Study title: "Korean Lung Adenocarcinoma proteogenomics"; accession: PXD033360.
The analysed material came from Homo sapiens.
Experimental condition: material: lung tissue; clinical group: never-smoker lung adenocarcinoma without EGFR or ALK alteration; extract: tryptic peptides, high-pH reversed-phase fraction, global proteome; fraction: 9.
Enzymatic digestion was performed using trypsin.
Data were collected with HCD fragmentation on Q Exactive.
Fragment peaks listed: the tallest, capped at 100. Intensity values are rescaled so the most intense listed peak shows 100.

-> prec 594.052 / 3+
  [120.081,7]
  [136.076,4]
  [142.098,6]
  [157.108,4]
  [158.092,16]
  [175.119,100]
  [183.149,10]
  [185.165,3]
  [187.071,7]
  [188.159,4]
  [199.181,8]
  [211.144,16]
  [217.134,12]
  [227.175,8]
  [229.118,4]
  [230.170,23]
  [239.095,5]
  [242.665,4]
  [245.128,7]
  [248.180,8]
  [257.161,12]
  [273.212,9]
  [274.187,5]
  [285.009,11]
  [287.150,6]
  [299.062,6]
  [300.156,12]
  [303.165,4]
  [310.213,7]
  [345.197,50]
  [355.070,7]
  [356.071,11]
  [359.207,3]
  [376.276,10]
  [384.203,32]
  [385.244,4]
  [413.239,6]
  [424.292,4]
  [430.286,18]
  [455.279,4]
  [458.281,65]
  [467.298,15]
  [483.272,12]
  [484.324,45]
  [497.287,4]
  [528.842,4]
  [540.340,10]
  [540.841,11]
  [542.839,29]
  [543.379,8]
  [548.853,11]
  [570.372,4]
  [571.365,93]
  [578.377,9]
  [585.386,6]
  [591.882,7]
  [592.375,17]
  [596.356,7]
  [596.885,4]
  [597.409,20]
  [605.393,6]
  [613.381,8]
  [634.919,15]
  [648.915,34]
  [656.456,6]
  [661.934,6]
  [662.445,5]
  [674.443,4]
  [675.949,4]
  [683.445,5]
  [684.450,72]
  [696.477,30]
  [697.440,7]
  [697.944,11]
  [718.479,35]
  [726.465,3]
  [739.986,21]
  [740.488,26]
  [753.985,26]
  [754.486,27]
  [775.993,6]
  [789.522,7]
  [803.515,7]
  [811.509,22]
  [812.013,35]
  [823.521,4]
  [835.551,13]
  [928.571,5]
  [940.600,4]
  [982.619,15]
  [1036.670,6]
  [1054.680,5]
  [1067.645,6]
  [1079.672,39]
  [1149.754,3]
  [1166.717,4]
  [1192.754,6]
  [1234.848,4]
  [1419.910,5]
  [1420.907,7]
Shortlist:
  [+229.1629]-DIILPFRVIPLVR | 99%
Mods: a TMT 6/10/11-plex tag on the N-terminus
Chemical formula: C83[13C]4H147N20[15N]O18
Precursor neutral mass: 1779.134 Da
Explained peaks: y1 at 175.119; y2 at 274.187; y4 at 484.324; y4²⁺ at 242.665; y5 at 597.409; y6 at 696.477; y9²⁺ at 548.853; y10²⁺ at 605.393; y11²⁺ at 661.934; y12²⁺ at 718.479; b1 at 345.197; b2 at 458.281; b3 at 571.365; b4 at 684.450; b6 at 928.571; b7²⁺ at 542.839; b8²⁺ at 592.375; b9²⁺ at 648.915; b10²⁺ at 697.440; b11²⁺ at 753.985; b12²⁺ at 803.515; y1-H2O at 157.108; y1-NH3 at 158.092; y2-NH3 at 257.161; y4-NH3 at 467.298; y7-NH3 at 835.551; y8-NH3 at 982.619; y9-NH3 at 1079.672; y9-NH3²⁺ at 540.340; y10-NH3 at 1192.754; y10-NH3²⁺ at 596.885; b7-NH3 at 1067.645; b8-NH3 at 1166.717; a2 at 430.286; a4 at 656.456; int LP-CO at 183.149; int II-CO at 199.181; int LP at 211.144; int PF-CO at 217.134; int II at 227.175; int PF at 245.128; int VIP at 310.213; int PFRVI at 613.381; Imm-F at 120.081; whole tag at 230.170; y9-NH3²⁺ isotope at 540.841; b10²⁺ isotope at 697.944; b11²⁺ isotope at 754.486